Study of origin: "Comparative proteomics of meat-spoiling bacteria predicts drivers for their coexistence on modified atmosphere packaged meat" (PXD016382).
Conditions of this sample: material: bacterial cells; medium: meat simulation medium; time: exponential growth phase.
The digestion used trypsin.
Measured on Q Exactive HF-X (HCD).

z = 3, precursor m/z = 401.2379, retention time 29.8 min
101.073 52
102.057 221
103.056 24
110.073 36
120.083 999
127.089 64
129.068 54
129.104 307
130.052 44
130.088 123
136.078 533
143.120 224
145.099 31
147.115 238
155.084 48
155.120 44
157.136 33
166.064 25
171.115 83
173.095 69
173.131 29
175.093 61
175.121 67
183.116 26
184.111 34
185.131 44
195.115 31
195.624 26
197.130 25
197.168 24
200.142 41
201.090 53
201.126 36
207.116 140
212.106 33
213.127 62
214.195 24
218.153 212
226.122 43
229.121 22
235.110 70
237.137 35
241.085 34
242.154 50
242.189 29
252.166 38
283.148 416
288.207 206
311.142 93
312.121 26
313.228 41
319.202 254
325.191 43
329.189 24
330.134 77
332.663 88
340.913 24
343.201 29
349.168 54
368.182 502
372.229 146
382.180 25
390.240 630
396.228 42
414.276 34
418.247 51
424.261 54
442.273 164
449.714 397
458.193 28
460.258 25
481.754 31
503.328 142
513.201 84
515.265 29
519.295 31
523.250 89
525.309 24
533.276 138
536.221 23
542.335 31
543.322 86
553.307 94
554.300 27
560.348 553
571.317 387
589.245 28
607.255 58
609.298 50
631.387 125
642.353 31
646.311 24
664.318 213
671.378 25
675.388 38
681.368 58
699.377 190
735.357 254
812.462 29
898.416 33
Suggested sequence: KIAEEAGLATAK (99%)
Chemical formula: C52H92N14O18
Calculated monoisotopic mass: 1200.6714 Da
Mass error: +17.0 ppm
Explained intensity: 42%
Bond coverage: 10 of 11
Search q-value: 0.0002
Protein match: tRNA-specific 2-thiouridylase MnmA (mnmA, A0A5F0N084)
Residues: 185-196
Organism: Carnobacterium divergens
Precursor neutral mass: 1200.692 Da
Stretches of unproven order: K1-I2
Peaks accounted for: {"y1+": 147.12, "y2+": 218.15, "y3+": 319.20, "y4+": 390.24, "y4++": 195.62, "y5+": 503.33, "y5++": 252.17, "y6+": 560.35, "y7+": 631.39, "b2+": 242.19, "b3+": 313.23, "b4+": 442.27, "b5+": 571.32, "b6+": 642.35, "b7+": 699.38, "b8+": 812.46, "y1-H2O+": 129.10, "y1-NH3+": 130.09, "y2-H2O+": 200.14, "y2-NH3+": 201.13, "y4-H2O+": 372.23, "y6-H2O+": 542.34, "y6-NH3+": 543.32, "b4-H2O+": 424.26, "b4-NH3++": 213.13, "b5-H2O+": 553.31, "b7-H2O+": 681.37, "b11-H2O++": 519.30, "a2+": 214.20, "a4+": 414.28, "a7+": 671.38, "internal AGL": 242.15, "internal AEE-H2O": 312.12, "internal AEE": 330.13, "internal GLAT": 343.20, "imm E": 102.06}